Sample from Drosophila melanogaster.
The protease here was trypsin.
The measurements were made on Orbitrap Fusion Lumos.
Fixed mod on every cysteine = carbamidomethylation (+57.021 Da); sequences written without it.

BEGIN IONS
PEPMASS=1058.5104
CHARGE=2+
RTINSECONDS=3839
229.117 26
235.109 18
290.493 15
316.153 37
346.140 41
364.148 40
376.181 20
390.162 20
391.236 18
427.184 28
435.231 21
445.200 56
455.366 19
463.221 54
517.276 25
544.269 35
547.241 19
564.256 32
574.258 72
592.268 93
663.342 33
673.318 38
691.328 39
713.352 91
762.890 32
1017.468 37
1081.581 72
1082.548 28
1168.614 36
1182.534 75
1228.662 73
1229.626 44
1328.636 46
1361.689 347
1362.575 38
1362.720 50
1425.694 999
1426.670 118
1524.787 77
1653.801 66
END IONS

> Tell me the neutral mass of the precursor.
2115.006 Da, from (m/z − 1.00728) × 2.

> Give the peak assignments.
b2 235.109 | internal SEV 316.153 | b3-H2O 346.140 | b3 364.148 | y3 391.236 | b4 463.221 | b5-H2O 574.258 | b5 592.268 | a6 663.342 | b6-H2O 673.318 | b6 691.328 | y12++ 713.352 | y13++ 762.890 | y9 1081.581 | y10 1168.614 | y11 1328.636 | y12 1425.694 | y13 1524.787 | y14 1653.801

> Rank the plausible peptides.
FSEVEVPCSPFVM[Oxidation]TVFPK
Estimated confidence: very high, 99%